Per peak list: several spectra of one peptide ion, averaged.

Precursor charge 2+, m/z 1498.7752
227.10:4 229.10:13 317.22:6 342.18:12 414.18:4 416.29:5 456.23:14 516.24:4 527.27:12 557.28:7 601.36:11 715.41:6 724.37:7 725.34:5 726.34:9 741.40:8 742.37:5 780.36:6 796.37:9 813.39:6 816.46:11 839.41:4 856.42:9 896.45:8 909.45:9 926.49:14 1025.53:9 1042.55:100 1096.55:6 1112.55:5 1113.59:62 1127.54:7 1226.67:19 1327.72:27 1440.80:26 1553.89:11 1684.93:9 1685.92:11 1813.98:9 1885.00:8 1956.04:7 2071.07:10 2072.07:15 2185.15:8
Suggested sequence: GQPMLNTAIDAAEMILTLAPETNGQVAVK
Probability correct: 99%
Matched intensity: 85%; Bond coverage: 19 of 28; Organism: Escherichia coli; Order taken from the database: G1-M4, N6-A8, P20-E21, G24-Q25, A27-K29
Peak annotations:
227.10 internal PE
229.10 internal PM
317.22 y3
342.18 internal PML
414.18 b4
416.29 y4
456.23 internal PMLN
527.27 b5
557.28 internal PMLNT
601.36 y6
715.41 y7
796.37 b8-17
813.39 b8
816.46 y8
909.45 b9-17
926.49 b9
1025.53 y10-17
1042.55 y10
1096.55 y11-17
1112.55 b11
1113.59 y11
1226.67 y12
1327.72 y13
1440.80 y14
1553.89 y15
1684.93 y16
1685.92 y16 iso1
1813.98 y17
1885.00 y18
1956.04 y19
2071.07 y20
2072.07 y20 iso1

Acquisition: The sample originates from Escherichia coli. Fragmentation was carried out by HCD.